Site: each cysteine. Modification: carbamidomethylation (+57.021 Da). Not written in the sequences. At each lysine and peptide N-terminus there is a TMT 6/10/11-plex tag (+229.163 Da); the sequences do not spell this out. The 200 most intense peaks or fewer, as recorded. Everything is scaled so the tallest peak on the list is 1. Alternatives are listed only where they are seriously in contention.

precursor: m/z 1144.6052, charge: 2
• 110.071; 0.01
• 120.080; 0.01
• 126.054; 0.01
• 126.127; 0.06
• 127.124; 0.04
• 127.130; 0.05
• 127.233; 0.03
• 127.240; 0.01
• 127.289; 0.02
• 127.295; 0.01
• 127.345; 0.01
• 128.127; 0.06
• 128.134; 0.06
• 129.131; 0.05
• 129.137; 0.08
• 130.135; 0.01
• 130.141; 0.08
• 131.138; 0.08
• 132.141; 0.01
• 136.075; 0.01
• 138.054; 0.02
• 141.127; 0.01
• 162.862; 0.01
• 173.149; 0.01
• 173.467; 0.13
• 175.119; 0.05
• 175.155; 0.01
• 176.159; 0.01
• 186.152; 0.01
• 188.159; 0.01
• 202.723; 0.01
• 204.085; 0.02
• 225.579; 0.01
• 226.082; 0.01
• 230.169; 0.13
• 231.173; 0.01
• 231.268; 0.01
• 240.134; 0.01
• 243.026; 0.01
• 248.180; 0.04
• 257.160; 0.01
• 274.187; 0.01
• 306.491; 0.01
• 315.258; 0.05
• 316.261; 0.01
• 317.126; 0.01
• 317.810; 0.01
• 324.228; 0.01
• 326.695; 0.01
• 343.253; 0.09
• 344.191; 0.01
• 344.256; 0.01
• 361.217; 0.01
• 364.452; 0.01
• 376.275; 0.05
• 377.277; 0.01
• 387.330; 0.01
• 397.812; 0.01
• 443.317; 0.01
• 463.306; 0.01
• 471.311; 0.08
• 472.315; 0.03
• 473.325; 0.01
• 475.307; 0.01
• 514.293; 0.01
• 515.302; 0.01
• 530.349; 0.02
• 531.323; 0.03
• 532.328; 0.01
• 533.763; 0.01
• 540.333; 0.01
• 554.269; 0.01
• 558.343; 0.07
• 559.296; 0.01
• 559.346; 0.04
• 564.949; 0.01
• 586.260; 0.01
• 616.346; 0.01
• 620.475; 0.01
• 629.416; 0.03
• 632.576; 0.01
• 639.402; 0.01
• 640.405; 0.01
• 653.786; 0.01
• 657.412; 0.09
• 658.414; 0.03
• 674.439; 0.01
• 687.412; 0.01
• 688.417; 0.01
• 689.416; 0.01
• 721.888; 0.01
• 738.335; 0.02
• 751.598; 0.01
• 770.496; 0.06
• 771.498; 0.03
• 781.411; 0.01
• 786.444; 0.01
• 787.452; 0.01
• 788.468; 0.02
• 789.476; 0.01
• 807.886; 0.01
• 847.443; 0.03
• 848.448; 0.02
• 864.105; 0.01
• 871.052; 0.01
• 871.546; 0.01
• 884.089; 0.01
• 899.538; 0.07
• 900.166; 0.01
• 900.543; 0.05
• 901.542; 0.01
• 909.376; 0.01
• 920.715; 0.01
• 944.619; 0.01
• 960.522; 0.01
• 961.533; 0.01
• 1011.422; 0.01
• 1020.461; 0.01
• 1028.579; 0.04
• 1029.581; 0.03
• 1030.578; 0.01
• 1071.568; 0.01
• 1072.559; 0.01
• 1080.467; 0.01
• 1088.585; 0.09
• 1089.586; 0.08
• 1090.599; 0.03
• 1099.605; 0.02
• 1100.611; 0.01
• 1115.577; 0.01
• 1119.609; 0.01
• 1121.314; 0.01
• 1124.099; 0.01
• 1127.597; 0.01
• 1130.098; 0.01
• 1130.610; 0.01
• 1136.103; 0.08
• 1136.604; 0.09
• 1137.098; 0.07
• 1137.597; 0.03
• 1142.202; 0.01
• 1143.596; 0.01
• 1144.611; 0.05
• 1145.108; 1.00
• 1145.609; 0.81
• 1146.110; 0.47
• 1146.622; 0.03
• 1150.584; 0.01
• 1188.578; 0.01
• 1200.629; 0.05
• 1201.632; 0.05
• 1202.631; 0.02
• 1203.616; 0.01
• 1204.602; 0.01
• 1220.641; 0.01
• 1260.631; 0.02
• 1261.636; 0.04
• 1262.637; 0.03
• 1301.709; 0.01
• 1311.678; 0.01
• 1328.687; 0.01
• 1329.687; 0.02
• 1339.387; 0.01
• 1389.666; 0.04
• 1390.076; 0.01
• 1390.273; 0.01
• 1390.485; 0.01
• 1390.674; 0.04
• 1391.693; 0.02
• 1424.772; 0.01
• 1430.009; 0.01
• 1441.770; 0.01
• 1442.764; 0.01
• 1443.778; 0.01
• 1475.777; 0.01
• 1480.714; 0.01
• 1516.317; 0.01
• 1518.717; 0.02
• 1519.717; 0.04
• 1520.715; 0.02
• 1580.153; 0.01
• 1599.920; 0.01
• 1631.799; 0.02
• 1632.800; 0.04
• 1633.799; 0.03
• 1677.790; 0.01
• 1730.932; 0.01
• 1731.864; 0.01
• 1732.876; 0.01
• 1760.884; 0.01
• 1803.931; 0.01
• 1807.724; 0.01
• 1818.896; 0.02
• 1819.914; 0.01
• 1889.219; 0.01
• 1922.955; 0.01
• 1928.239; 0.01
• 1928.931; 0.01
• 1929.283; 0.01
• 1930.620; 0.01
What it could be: {"LQSVLEEGDQICGVGLSVR": "99%"}
Chemical formula: C94[13C]4H167N26[15N]O33S
Theoretical neutral mass: 2287.2045 Da
Precursor mass error: -3.8 ppm
Explained intensity: 42%
Bonds covered: 16 of 18
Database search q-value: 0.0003
Source protein: Putative translation initiation factor (CTHT_0066060, G0SGE7)
Residues: 168-186
Protein's organism: Chaetomium thermophilum
Peak identities: 230.169 is intact tag; 1088.585 is y10+; 343.253 is b1+; 1136.604 is prec-NH3++ M+1; 657.412 is b4+; 471.311 is b2+; 1089.586 is y10+ M+1; 129.137 is reporter ion; 1136.103 is prec-NH3++; 130.141 is reporter ion; 131.138 is reporter ion; 558.343 is b3+; 1137.098 is prec-NH3++ M+2; 899.538 is b6+; 128.134 is reporter ion; 126.127 is reporter ion; 770.496 is b5+; 128.127 is reporter ion; 1201.632 is b9+ M+1; 175.119 is y1+; 127.130 is reporter ion; 900.543 is b6+ M+1; 315.258 is a1+; 1144.611 is prec++; 1200.629 is b9+; 129.131 is reporter ion; 1519.717 is y14+ M+1; 559.346 is b3+ M+1; 1028.579 is b7+; 127.124 is reporter ion; 1389.666 is y13+; 658.414 is b4+ M+1; 629.416 is a4+; 1137.597 is prec-NH3++ M+3; 1090.599 is y10+ M+2; 1029.581 is b7+ M+1; 531.323 is y5+; 771.498 is b5+ M+1; 847.443 is y8+; 472.315 is b2+ M+1; 1260.631 is y12+; 1518.717 is y14+; 1520.715 is y14+ M+2; 530.349 is a3+; 1202.631 is b9+ M+2; 1329.687 is b10+ M+1; 848.448 is y8+ M+1; 1631.799 is y15+; 344.256 is b1+ M+1; 361.217 is y3+; 1442.764 is b11+ M+1; 231.173 is intact tag M+1; 639.402 is b4-H2O+; 1328.687 is b10+; 274.187 is y2+; 443.317 is a2+; 1441.770 is b11+; 1030.578 is b7+ M+2; 687.412 is y7+; 316.261 is a1+ M+1; 514.293 is y5-NH3+; 1071.568 is y10-NH3+; 532.328 is y5+ M+1; 1203.616 is y11+; 901.542 is b6+ M+2; 688.417 is y7+ M+1; 871.546 is a6+; 1443.778 is b11+ M+2; 960.522 is y9+; 344.191 is y3-NH3+; 1928.931 is y18-NH3+; 130.135 is reporter ion; 257.160 is y2-NH3+; 540.333 is b3-H2O+; 132.141 is reporter ion M+1; 640.405 is b4-H2O+ M+1; 807.886 is y15-NH3++; 317.126 is internal-CGV

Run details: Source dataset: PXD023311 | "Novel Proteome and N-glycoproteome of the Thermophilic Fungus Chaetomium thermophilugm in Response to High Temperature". Taxonomy: Thermochaetoides thermophila. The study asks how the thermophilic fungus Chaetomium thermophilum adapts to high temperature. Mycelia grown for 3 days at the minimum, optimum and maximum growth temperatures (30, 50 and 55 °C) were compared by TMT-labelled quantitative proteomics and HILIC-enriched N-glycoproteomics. Experimental condition: strain: CGMCC 3.17990; material: mycelium; medium: CCM medium; time: 3 days growth; temperature: 30, 50 and 55 °C mixed in one TMT set; fraction: 18. The protease here was trypsin. Peptides were fragmented with HCD and the spectra were recorded on Q Exactive Plus.